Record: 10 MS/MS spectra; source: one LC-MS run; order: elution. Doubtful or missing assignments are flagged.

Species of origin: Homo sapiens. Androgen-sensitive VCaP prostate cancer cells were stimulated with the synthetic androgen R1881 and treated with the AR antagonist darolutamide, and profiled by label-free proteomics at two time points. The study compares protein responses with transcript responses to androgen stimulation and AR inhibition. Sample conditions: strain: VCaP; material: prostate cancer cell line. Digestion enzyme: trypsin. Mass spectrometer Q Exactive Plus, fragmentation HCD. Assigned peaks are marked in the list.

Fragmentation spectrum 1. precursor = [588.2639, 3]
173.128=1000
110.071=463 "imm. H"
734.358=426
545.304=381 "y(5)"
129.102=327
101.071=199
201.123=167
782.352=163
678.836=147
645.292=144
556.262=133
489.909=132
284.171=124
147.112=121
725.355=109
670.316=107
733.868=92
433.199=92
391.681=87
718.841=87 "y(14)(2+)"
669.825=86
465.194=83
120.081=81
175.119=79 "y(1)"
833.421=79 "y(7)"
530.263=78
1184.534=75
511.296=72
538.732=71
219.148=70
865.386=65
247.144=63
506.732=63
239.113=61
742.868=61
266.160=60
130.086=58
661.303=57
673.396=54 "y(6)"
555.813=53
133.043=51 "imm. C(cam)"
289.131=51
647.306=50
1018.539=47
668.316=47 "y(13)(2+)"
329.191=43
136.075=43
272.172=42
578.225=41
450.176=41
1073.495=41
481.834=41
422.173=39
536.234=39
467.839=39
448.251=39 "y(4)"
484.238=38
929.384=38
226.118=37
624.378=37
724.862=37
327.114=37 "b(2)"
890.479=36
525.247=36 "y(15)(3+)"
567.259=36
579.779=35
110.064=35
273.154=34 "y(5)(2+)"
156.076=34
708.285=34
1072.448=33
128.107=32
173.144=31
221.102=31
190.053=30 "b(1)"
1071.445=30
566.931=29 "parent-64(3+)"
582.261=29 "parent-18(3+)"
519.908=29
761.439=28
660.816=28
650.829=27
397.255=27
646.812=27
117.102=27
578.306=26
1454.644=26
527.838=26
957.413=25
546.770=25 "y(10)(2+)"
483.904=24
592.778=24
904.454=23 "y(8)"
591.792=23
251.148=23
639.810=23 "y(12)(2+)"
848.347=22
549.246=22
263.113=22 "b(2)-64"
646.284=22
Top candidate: (ac)-M(ox)HTGGETSAC(cam)KPSSVR
P(correct): 99%
Chemical formula: C69H115N23O27S2
Protein: Dual specificity tyrosine-phosphorylation-regulated kinase 1A (DYRK1A, Q13627)
Location: 1-16

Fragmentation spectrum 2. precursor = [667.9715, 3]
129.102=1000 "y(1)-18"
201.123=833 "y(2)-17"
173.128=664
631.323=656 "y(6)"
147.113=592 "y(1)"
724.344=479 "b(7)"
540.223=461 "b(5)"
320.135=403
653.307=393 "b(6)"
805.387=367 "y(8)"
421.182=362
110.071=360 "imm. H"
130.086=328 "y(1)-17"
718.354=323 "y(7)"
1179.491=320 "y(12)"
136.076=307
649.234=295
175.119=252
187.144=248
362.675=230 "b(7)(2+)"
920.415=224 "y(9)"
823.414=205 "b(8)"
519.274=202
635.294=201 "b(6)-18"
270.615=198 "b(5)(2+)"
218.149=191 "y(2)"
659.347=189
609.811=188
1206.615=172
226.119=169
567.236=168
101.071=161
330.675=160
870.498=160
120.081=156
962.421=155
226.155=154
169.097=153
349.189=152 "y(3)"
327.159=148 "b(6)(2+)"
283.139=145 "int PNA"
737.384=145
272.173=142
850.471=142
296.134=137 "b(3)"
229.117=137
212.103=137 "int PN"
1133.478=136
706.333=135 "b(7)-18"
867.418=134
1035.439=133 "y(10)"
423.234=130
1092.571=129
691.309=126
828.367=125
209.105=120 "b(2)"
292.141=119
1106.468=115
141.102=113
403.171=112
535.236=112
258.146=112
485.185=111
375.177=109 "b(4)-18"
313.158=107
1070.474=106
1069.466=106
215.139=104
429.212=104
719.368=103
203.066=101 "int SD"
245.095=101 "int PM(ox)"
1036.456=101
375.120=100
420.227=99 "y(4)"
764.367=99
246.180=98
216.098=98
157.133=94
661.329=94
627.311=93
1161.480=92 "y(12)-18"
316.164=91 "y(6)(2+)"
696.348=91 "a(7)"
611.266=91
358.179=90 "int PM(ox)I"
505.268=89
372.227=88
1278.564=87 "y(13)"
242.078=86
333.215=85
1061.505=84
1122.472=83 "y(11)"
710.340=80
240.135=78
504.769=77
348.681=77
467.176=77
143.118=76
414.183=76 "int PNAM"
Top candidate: AHSPM(ox)IAVGSDDSSPNAMAK
P(correct): 99%
Chemical formula: C81H132N24O31S2
Protein: Nucleoporin SEH1 (SEH1L, Q96EE3)
Location: 177-196

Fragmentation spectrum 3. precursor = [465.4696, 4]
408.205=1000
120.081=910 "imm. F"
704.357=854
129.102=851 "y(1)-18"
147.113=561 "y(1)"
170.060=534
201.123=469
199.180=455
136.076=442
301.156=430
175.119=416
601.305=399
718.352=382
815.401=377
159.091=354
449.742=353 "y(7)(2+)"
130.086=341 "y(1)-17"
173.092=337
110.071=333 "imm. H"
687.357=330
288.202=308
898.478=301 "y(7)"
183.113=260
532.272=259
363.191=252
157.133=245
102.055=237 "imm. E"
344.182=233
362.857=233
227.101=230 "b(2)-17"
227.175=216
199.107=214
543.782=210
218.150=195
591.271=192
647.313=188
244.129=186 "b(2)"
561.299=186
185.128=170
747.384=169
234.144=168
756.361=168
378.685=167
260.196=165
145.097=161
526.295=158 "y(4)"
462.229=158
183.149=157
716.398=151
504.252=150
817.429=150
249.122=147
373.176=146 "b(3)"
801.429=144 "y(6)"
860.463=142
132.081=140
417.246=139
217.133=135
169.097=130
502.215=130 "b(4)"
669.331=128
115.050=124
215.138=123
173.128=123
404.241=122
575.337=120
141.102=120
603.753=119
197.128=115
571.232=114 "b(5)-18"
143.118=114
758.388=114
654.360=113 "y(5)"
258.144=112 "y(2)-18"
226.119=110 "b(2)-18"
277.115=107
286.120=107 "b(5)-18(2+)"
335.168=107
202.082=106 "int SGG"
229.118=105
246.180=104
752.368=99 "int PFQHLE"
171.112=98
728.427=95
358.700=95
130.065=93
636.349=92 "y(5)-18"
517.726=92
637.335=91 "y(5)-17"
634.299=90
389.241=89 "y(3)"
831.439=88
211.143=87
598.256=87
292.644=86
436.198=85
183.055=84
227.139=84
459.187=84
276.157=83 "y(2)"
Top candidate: KDEESGGGSNPFQHLEK
P(correct): 99%
Chemical formula: C78H119N23O30
Protein: Coatomer subunit gamma-1 (COPG1, Q9Y678)
Location: 8-24

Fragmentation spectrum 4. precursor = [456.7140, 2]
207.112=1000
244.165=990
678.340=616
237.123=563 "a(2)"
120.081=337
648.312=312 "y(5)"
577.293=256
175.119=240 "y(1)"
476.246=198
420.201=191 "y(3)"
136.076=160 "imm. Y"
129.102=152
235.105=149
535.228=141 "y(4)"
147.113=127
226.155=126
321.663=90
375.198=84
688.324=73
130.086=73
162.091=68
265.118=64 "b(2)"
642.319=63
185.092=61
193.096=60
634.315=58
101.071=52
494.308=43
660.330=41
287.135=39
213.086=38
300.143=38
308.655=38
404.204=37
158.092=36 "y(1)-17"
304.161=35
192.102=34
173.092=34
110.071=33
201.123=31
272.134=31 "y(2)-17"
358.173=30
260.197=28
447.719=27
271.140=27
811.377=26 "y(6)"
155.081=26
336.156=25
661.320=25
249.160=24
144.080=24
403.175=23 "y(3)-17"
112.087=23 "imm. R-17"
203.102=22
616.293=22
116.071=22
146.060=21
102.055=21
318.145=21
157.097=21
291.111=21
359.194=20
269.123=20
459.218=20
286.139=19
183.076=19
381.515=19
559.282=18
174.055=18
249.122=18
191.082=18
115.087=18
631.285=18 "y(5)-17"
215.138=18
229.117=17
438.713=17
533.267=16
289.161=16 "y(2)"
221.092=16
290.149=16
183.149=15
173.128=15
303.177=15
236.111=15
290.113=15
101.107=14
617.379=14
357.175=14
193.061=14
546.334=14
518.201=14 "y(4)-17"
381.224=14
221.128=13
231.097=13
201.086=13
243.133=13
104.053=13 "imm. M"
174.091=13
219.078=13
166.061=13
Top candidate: TYLDMNR
P(correct): 99%
Chemical formula: C38H61N11O13S
Protein: Vacuolar protein sorting-associated protein 18 homolog (VPS18, Q9P253)
Location: 401-407

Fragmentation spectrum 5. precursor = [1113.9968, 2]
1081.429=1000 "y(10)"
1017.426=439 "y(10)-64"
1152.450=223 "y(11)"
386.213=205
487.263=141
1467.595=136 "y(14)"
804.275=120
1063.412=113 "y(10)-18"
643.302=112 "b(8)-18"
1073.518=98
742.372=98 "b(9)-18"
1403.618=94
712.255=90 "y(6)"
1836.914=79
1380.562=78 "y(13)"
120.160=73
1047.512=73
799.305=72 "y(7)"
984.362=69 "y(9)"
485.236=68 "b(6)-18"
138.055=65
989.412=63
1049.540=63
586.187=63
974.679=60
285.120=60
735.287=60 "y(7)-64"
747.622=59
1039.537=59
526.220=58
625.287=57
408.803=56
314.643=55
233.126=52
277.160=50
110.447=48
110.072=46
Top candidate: VSGSATGTVSDLAPGQSGMDDM(ox)K
P(correct): 50%
Alternatives: VSGSATGTVSDLAPGQSGM(ox)DDMK - 35%
The fragments leave the site open.
Protein: Pre-mRNA-splicing factor SYF1 (XAB2, Q9HCS7)
Location: 748-770

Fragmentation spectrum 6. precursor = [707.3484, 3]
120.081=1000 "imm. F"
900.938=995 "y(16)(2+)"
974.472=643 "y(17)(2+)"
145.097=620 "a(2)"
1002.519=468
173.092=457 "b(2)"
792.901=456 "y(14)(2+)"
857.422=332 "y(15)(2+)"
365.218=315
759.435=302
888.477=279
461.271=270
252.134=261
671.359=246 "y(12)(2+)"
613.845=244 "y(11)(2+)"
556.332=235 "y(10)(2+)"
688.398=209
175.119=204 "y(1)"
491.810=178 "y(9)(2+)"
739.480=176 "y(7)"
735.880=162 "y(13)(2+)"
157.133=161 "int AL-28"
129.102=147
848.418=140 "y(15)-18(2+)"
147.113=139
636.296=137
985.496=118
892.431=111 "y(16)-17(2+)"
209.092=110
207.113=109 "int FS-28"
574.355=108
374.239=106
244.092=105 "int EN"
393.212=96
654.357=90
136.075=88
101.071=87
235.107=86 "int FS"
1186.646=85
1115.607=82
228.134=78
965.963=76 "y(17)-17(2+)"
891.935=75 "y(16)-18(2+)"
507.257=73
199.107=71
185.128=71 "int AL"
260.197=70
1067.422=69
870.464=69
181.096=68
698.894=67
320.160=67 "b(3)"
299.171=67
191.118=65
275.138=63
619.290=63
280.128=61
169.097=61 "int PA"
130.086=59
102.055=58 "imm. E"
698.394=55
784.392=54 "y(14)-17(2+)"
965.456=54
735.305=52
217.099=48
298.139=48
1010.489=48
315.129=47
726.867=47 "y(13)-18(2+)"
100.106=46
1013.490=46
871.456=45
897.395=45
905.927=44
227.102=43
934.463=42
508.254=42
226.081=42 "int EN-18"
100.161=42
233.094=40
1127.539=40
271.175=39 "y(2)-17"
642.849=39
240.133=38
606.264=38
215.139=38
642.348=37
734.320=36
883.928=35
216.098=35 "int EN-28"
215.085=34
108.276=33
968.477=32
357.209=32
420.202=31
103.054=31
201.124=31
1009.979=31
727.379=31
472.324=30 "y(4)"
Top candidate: TAFSENEDDESRPAVALIR
P(correct): 99%
Chemical formula: C89H142N26O34
Protein: E3 ubiquitin-protein ligase HECTD1 (HECTD1, Q9ULT8)
Location: 948-966
Another precursor seems to contribute: EPALNEANLSNLK (2+), giving 147.113 = y(1); 227.102 = b(2); 260.197 = y(2); 298.139 = b(3); 374.239 = y(3); 461.271 = y(4); 574.355 = y(5); 688.398 = y(6); 759.435 = y(7); 888.477 = y(8); 1002.519 = y(9); 1115.607 = y(10); 1186.646 = y(11)

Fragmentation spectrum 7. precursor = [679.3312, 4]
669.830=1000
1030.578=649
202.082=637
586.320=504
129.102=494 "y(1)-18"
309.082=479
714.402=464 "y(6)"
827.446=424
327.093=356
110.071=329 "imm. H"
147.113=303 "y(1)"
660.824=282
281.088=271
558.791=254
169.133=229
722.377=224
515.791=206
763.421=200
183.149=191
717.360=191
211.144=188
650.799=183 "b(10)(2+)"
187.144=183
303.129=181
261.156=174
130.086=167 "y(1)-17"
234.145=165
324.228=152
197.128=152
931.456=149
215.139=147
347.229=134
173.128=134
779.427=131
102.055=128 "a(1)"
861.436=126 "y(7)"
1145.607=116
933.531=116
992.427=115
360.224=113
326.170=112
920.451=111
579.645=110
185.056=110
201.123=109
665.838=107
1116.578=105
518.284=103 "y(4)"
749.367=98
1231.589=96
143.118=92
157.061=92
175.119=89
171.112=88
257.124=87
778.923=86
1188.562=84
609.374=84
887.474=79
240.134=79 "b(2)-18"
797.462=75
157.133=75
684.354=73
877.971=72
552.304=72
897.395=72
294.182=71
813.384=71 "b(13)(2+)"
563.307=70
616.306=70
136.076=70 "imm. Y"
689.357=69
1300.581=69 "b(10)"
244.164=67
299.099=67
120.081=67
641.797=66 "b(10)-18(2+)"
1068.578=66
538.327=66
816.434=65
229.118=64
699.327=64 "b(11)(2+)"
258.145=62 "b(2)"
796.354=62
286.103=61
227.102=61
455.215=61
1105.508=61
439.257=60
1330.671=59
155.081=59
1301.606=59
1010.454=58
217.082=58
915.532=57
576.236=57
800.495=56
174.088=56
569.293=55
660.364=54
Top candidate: EKVWAHYEEQPVEEVM(ox)PVLEEK
P(correct): 90%
Chemical formula: C122H184N28O40S
Protein: Staphylococcal nuclease domain-containing protein 1 (SND1, Q7KZF4)
Location: 655-676

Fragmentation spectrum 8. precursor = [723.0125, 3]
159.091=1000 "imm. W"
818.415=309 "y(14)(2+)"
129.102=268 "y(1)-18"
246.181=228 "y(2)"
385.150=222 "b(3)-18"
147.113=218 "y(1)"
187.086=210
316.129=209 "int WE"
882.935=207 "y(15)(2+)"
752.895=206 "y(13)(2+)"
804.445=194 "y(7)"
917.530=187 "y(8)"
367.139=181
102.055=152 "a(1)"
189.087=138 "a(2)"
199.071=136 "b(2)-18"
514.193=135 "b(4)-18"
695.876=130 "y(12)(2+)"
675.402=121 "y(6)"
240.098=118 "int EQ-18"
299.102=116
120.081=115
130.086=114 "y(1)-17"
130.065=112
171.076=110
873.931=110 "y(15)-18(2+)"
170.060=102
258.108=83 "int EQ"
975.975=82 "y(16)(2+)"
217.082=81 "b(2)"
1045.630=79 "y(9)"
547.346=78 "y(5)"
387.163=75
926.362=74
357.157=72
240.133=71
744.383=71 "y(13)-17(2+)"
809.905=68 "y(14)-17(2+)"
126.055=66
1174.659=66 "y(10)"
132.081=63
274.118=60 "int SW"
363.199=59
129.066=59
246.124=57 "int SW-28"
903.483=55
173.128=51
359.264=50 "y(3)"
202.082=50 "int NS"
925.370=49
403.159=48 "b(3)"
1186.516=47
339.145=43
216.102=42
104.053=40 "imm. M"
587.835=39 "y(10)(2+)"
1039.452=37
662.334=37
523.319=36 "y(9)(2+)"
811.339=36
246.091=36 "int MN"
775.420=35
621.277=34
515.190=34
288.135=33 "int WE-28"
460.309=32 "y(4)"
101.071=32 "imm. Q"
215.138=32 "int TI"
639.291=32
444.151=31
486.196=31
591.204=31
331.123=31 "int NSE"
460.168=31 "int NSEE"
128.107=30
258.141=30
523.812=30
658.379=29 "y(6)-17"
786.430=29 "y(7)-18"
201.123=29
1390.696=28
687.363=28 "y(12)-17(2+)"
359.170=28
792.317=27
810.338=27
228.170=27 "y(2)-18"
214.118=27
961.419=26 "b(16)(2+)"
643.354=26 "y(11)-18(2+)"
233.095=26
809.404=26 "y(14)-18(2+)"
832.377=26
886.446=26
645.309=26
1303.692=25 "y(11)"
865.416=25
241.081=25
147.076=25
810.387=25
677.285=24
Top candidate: ESWEMNSEEKLEQSTIVK
P(correct): 99%
Chemical formula: C92H147N23O35S
Protein: Peptidyl-prolyl cis-trans isomerase FKBP4 (FKBP4, Q02790)
Location: 257-274

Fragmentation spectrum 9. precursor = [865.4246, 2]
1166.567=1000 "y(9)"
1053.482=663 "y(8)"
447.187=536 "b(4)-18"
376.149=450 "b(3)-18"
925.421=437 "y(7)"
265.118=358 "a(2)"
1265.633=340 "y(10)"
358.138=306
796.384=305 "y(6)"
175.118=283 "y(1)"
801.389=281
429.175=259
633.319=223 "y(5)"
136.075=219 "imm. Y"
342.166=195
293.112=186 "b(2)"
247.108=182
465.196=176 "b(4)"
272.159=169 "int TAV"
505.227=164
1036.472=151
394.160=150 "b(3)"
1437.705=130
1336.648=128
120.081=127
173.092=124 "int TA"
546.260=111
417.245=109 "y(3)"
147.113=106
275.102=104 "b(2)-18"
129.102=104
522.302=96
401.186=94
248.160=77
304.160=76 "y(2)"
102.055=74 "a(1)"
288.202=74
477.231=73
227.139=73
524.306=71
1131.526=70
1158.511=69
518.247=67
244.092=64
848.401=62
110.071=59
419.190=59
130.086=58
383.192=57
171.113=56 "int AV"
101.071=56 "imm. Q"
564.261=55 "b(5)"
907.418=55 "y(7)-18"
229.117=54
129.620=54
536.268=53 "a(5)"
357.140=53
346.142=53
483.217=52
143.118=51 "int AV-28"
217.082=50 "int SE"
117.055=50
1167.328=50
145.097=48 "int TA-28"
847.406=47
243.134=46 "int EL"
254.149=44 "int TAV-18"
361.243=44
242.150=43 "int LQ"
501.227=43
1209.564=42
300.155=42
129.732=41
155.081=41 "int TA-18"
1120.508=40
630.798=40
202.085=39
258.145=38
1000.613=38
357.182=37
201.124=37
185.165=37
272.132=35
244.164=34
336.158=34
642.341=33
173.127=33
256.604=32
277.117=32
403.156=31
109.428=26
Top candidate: EYTAVLQEYSELER
P(correct): 90%
Chemical formula: C76H116N18O28
Protein: Cerebellar degeneration-related protein 2-like (CDR2L, Q86X02)
Location: 219-232

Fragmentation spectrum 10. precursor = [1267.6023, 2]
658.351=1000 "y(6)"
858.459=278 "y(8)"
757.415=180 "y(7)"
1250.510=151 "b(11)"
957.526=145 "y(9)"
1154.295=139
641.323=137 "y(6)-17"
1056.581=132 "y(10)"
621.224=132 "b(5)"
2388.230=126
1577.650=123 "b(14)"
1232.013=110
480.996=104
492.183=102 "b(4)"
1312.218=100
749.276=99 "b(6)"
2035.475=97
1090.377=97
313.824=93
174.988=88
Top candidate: (pyro)-QHNEEQSGDELLDVVTVPSGELR
P(correct): 90%
Chemical formula: C106H168N30O42
Protein: Fanconi anemia group I protein (FANCI, Q9NVI1)
Location: 243-265